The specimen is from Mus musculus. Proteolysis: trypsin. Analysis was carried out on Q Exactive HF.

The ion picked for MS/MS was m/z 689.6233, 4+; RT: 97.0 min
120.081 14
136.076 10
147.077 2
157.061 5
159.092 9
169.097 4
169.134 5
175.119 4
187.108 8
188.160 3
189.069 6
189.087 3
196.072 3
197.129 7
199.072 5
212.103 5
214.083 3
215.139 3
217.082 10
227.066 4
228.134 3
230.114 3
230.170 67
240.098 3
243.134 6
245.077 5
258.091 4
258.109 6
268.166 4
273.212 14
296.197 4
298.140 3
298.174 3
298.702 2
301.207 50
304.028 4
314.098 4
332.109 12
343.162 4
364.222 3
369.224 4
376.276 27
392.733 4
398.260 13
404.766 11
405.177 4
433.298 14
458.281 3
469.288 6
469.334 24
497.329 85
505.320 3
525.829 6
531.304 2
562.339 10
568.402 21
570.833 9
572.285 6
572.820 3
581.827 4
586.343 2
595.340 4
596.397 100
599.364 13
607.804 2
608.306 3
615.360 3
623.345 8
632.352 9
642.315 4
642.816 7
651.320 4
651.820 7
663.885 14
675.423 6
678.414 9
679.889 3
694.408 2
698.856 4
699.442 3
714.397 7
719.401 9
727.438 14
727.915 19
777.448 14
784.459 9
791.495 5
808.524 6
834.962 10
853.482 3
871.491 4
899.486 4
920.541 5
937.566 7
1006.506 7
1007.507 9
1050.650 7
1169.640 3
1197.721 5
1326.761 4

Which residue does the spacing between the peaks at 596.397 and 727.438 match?
The match is methionine (M): gap 131.041, residue mass 131.040.

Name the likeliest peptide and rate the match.
[TMT6plex]-APVVMGSSEDVQEFLEIYRK[TMT6plex]
Conf.: 0.99
Other candidates: n/a

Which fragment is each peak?
120.08 (imm F), 136.08 (imm Y), 169.13 (int. PV-CO), 189.07 (int. MG), 189.09 (int. SE-CO), 197.13 (int. PV), 199.07 (int. SE-H2O), 215.14 (int. LE-CO), 217.08 (int. SE), 227.07 (int. ED-H2O), 228.13 (int. VQ), 230.11 (int. QE-CO), 230.17 (intact tag), 240.10 (int. QE-H2O), 243.13 (int. LE), 245.08 (int. ED), 258.11 (int. QE), 273.21 (a1), 296.20 (int. PVV), 301.21 (b1), 314.10 (int. SED-H2O), 332.11 (int. SED), 343.16 (int. DVQ), 376.28 (y1), 398.26 (b2), 404.77 (y4++), 405.18 (int. QEF), 469.29 (y5++), 469.33 (a3), 497.33 (b3), 525.83 (y6++), 568.40 (a4), 596.40 (b4), 599.36 (y7++), 663.89 (y8++), 678.41 (y3-NH3), 699.44 (a5), 719.40 (y9-NH3++), 727.44 (b5), 727.92 (y9++), 777.45 (y10++), 784.46 (b6), 791.50 (y4-NH3), 808.52 (y4), 834.96 (y11++), 853.48 (b7-H2O), 871.49 (b7), 899.49 (y12++), 920.54 (y5-NH3), 937.57 (y5), 1006.51 (y15-NH3++), 1050.65 (y6), 1197.72 (y7), 1326.76 (y8)